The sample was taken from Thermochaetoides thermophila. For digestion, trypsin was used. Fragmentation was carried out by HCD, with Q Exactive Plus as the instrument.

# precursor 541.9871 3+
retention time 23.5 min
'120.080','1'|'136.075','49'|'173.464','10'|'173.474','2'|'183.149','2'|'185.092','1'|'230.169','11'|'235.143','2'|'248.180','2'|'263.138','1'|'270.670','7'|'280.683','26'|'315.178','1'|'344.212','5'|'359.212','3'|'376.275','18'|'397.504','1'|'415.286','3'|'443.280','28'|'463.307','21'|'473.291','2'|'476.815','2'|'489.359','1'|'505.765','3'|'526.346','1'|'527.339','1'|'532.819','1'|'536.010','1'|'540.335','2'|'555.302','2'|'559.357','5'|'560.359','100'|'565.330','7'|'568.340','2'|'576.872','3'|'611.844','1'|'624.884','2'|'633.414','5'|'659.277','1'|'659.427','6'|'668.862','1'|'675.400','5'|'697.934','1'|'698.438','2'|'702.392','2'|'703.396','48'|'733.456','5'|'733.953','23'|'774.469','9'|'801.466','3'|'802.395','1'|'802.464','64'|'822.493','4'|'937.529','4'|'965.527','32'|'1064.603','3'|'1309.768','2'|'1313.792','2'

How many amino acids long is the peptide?
10 residues in total.

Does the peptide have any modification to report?
Yes, specifically a TMT 6/10/11-plex tag on the N-terminus and a TMT 6/10/11-plex tag on K10.

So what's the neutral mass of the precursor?
By the relation M = (m/z − 1.00728) × 3, M is 1622.939 Da.

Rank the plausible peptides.
* (+229.16)-NVPYVYVPSK(+229.16) | 0.99

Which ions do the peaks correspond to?
y1: 376.275
y2: 463.307
y3: 560.359
y3 2+: 280.683
y4: 659.427
y5: 822.493
b1: 344.212
b2: 443.280
b3: 540.335
b4: 703.396
b5: 802.464
b6: 965.527
b7: 1064.603
a2: 415.286
a4: 675.400
a5: 774.469
a6: 937.529
internal-PS: 185.092
internal-YV-CO: 235.143
internal-YV: 263.138
immonium Y: 136.075
cleaved tag: 230.169

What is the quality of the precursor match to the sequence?
Calculated m/z 541.9885 implies an error of -2.6 ppm.